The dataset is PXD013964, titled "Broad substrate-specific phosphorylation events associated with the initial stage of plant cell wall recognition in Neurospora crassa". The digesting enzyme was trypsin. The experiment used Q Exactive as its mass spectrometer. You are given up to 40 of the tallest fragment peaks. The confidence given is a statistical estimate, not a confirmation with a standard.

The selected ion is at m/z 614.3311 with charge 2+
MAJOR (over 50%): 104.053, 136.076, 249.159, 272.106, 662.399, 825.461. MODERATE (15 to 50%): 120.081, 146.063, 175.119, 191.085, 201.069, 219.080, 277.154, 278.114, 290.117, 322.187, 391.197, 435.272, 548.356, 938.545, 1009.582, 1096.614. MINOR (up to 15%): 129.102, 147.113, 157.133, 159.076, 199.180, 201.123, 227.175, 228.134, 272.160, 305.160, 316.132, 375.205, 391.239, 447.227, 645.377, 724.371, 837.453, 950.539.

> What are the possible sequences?
MSALYNLIFR
Probability correct: 0.99

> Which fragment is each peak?
825.461 = y6, 136.076 = Y immonium, 272.106 = b3-H2O, 249.159 = internal-LY-CO, 104.053 = M immonium, 662.399 = y5, 201.069 = b2-H2O, 290.117 = b3, 1009.582 = y8, 938.545 = y7, 175.119 = y1, 1096.614 = y9, 277.154 = internal-LY, 191.085 = a2, 219.080 = b2, 322.187 = y2, 391.197 = internal-LYN, 435.272 = y3, 120.081 = F immonium, 278.114 = internal-YN, 548.356 = y4, 305.160 = y2-NH3, 199.180 = internal-LI-CO, 272.160 = internal-SAL, 227.175 = internal-LI, 228.134 = internal-NL, 645.377 = y5-NH3, 159.076 = internal-SA

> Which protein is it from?
Cytochrome b-c1 complex subunit 9, mitochondrial (qcr9, Q7SGT7), residues 1 to 10.

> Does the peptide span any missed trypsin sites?
There are none.